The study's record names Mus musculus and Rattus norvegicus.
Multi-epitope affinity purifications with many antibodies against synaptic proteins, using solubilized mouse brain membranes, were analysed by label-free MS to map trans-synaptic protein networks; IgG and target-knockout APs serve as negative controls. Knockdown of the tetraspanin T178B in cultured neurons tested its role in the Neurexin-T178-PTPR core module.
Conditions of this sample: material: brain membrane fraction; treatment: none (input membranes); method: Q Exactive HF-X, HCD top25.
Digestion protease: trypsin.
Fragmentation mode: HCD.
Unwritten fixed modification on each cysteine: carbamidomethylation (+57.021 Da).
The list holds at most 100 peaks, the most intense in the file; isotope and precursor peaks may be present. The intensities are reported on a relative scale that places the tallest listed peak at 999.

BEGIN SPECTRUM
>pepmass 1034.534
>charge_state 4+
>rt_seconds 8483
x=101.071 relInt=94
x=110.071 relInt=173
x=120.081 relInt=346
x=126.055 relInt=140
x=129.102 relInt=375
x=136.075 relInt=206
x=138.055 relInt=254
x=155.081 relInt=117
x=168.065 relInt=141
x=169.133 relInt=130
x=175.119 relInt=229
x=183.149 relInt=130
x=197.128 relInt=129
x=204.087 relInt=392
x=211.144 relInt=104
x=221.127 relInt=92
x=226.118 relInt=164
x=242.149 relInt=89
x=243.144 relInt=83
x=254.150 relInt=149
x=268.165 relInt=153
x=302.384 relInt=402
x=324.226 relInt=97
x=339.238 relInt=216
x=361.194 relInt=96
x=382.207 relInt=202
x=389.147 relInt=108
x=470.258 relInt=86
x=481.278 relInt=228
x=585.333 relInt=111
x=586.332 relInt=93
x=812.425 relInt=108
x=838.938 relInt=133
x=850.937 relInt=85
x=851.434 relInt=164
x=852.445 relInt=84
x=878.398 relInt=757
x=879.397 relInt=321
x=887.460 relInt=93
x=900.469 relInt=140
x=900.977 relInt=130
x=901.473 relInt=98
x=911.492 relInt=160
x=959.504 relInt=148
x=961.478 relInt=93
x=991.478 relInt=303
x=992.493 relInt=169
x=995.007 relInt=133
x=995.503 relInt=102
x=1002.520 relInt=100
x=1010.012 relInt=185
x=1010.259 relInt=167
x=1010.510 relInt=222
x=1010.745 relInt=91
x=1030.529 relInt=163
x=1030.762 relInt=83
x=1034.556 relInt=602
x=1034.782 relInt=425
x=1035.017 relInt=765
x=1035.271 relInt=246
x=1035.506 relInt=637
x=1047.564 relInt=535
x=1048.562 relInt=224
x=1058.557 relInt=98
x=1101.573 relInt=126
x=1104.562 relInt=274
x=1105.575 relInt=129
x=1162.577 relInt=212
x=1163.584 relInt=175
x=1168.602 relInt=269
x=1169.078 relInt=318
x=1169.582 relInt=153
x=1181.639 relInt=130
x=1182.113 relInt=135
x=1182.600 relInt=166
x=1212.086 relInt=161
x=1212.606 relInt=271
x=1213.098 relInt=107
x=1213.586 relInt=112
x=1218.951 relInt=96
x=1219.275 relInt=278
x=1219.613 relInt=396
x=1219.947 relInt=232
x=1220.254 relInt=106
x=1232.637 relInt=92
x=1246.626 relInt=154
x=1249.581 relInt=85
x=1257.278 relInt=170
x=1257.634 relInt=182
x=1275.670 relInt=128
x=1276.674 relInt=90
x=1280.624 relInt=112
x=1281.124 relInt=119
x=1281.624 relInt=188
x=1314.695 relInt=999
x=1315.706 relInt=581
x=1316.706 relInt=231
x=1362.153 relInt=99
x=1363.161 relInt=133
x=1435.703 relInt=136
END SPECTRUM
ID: VPGINPSFVFLQLYHSPFFGDESNKPILLPNESFER - very high
Molecular formula: C195H284N46O54
Monoisotopic mass: 4134.0891 Da
Matched intensity: 48%
Measured neutral mass: 4134.107 Da
Order not fixed by the main ion series: V1-P2, I4-N5, P6-F8, L11-L13, P17-D21, S23-K25, P26-I27, P30-S33, F34-E35
Peaks accounted for: 101.071 [immonium Q] | 110.071 [immonium H] | 120.081 [immonium F] | 136.075 [immonium Y] | 169.133 [a2] | 175.119 [y1] | 197.128 [b2] | 226.118 [y3++] | 254.150 [b3] | 268.165 [int. PGI] | 324.226 [int. PIL] | 339.238 [int. KPI] | 382.207 [int. PGIN] | 481.278 [b5] | 812.425 [b8] | 878.398 [y7] | 879.397 [y7 isotope] | 900.469 [b16++] | 900.977 [b16++ isotope] | 901.473 [b16++ 2nd isotope] | 911.492 [b9] | 991.478 [y8] | 992.493 [y8 isotope] | 1058.557 [b10] | 1104.562 [y9] | 1105.575 [y9 isotope] | 1168.602 [y20++] | 1182.113 [b21++] | 1182.600 [b21++ isotope] | 1212.086 [y21++] | 1212.606 [y21++ isotope] | 1213.098 [y21++ 2nd isotope] | 1213.586 [y21++ 3rd isotope] | 1218.951 [y31+++] | 1219.275 [y31+++ isotope] | 1219.613 [y31+++ 2nd isotope] | 1219.947 [y31+++ 3rd isotope] | 1246.626 [b22++] | 1280.624 [y22++] | 1281.124 [y22++ isotope] | 1281.624 [y22++ 2nd isotope] | 1314.695 [y11] | 1315.706 [y11 isotope] | 1316.706 [y11 2nd isotope] | 1362.153 [y23++]